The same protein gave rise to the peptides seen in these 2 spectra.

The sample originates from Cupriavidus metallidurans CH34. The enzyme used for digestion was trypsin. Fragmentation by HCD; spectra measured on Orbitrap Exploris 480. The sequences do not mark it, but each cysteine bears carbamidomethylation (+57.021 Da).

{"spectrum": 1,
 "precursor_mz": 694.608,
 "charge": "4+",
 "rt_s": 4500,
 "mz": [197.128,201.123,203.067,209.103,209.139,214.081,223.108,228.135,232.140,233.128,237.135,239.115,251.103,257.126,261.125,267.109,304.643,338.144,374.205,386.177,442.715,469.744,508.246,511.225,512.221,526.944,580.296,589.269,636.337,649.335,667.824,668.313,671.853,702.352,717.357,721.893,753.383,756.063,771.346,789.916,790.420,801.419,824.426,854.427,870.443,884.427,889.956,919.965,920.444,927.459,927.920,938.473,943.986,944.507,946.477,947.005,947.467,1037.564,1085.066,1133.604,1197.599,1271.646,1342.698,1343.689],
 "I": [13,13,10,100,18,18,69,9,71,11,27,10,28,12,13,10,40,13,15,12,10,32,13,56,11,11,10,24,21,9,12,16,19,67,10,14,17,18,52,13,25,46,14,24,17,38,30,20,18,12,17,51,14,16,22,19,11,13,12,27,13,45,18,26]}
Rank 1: HASSGAPYLIAEHVAPHVHVINAGDGR [0.99]
Fragment assignments:
209.103  b2+
209.139  HV-CO internal
228.135  IN internal
232.140  y2+
233.128  PY-CO internal
237.135  HV internal
239.115  EH-CO internal
261.125  PY internal
267.109  EH internal
304.643  b7++
338.144  AEH internal
374.205  PYL internal
386.177  b8++
442.715  b9++
469.744  y9++
511.225  b6+
526.944  y15+++
580.296  b17+++
589.269  y6+
636.337  y12++
667.824  b13++
671.853  y13++
702.352  y7+
717.357  b14++
771.346  b8+
789.916  y15++
790.420  y15++ isotope
801.419  y8+
854.427  y16++
884.427  b9+
889.956  y17++
938.473  y9+
1037.564  y10+
1085.066  b21-H2O++
1197.599  b12+
1271.646  y12+
1342.698  y13+

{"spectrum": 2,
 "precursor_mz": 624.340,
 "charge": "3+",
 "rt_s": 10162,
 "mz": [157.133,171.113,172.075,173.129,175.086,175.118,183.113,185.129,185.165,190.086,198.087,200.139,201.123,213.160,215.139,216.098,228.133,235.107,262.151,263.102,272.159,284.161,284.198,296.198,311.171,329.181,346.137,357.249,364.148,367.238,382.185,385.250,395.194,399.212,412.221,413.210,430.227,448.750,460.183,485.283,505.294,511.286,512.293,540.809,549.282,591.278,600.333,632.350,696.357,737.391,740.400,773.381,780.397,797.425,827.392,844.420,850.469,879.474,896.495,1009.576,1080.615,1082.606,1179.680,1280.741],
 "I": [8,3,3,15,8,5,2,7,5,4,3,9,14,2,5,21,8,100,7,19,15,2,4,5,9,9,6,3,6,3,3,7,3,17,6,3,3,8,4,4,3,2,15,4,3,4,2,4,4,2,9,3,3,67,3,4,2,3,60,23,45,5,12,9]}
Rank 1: DFTNLTVAIVGDILHSR [0.99]
Fragment assignments:
157.133  AI-CO internal
171.113  VA internal
173.129  TV-CO internal
175.118  y1+
183.113  TV-H2O internal
185.129  AI internal
185.165  IV-CO internal
198.087  TN-H2O internal
200.139  NL-CO internal
201.123  TV internal
213.160  IV internal
215.139  LT internal
216.098  TN internal
228.133  NL internal
235.107  a2+
262.151  y2+
263.102  b2+
272.159  TVA internal
284.198  VAI internal
311.171  TNL-H2O internal
329.181  TNL internal
346.137  b3-H2O+
364.148  b3+
382.185  y3-NH3+
399.212  y3+
430.227  TNLT internal
448.750  y8++
460.183  b4-H2O+
505.294  y9++
512.293  y4+
540.809  y10++
591.278  b5+
632.350  y12-NH3++
740.400  y6+
773.381  b7-H2O+
780.397  y7-NH3+
797.425  y7+
844.420  b8-H2O+
879.474  y8-NH3+
896.495  y8+
1009.576  y9+
1080.615  y10+
1179.680  y11+
1280.741  y12+

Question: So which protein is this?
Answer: Aspartate carbamoyltransferase catalytic subunit (pyrB, Q1LJR3).

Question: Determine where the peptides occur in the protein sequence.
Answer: HASSGAPYLIAEHVAPHVHVINAGDGR (122-148), DFTNLTVAIVGDILHSR (168-184).

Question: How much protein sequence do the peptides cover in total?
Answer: Coverage by residue: 44 of 323 (14%).